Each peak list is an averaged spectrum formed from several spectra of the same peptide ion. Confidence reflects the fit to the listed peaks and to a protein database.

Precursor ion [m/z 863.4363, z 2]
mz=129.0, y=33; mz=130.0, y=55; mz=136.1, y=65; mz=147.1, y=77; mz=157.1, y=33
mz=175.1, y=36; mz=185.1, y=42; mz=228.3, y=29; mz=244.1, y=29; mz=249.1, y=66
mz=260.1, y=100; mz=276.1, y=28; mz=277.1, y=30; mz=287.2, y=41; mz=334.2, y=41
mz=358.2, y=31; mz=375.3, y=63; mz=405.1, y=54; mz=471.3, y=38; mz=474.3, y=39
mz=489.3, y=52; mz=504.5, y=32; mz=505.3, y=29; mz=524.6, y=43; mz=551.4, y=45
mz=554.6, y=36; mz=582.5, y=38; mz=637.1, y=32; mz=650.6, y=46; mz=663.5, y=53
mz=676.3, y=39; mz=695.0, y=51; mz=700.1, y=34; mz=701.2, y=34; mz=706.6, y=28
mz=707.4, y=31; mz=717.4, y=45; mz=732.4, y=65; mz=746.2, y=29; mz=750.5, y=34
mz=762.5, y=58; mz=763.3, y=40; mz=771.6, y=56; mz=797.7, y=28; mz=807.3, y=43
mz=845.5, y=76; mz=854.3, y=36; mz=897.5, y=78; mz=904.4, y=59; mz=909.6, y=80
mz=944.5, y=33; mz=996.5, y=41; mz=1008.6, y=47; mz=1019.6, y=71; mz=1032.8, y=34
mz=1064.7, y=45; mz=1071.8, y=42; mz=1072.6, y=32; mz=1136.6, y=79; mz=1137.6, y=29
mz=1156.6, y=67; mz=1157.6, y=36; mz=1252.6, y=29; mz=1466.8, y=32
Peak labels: 147.1 -> y1 +K, 260.1 -> y2 +L, 375.3 -> y3 +D, 474.3 -> y4 +V, 904.4 -> y8, 1019.6 -> y9 +D, 1156.6 -> y10 +H, 771.6 -> y14++, 185.1 -> b2 +LA, 471.3 -> b5 +NGD, 707.4 -> b7 +VH, 1064.7 -> b10 +DLE, 1252.6 -> b12 +TS, 1466.8 -> b14 +VD, 157.1 -> a2, 854.3 -> prec-H2O++, 1157.6 -> y10 iso1
Peptide candidates:
#1 LANGDVHDLETSVDLK (99%)
Calculated mass: 1724.8581 Da; Bond coverage: 10 of 15

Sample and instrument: The sample material stems from Zea mays. Peptide fragmentation: HCD. MS2 resolution: low (0.5 m/z tolerance).